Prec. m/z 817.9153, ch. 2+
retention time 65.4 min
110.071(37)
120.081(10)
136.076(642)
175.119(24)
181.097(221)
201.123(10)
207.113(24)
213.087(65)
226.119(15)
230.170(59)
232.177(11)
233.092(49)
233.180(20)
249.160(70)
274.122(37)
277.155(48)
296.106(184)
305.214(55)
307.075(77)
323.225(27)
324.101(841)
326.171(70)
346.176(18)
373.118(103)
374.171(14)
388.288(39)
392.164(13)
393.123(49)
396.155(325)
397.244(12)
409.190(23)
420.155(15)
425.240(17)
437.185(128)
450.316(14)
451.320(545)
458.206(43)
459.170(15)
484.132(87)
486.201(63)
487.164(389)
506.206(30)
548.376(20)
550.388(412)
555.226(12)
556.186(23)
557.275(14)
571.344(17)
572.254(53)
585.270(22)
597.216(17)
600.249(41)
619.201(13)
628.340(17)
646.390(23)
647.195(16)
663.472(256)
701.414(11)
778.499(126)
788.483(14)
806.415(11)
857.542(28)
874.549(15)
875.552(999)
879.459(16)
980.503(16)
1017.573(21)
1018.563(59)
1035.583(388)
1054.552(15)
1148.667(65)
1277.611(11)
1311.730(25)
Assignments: 451.320 (y1), 550.388 (y2), 663.472 (y3), 778.499 (y4), 875.552 (y5), 1035.583 (y6), 1148.667 (y7), 1311.730 (y8), 324.101 (b2), 487.164 (b3), 600.249 (b4), 857.542 (y5-H2O), 1017.573 (y6-H2O), 1018.563 (y6-NH3), 296.106 (a2), 459.170 (a3), 572.254 (a4), 213.087 (int PD), 249.160 (int YI-CO), 274.122 (int IC[Carbamidomethyl]), 277.155 (int YI), 326.171 (int PDI), 373.118 (int C[Carbamidomethyl]PD), 425.240 (int PDIV), 437.185 (int C[Carbamidomethyl]YI), 486.201 (int IC[Carbamidomethyl]PD), 597.216 (int C[Carbamidomethyl]YIC[Carbamidomethyl]), 136.076 (immonium Y), 305.214 (cleaved tag)
Best hit: YC[Carbamidomethyl]YIC[Carbamidomethyl]PDIVK[TMTpro], probability 0.99
Precursor error: -0.5 ppm; Bonds covered: 8 of 9; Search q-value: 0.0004; Protein: Actin related protein 3B (Actr3b, A0ABK0LJX9); Organism: Rattus norvegicus; Neutral mass: 1633.816 Da; Order not shown by the fragments: Y1-C2

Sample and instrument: Sample from Rattus norvegicus. Conditions of this sample: material: hippocampus; time: young adult (8 weeks old at start); tmt mix: ethanol gavage and water gavage rats; fraction: 21. The protease used was trypsin. These spectra were measured on Q Exactive HF.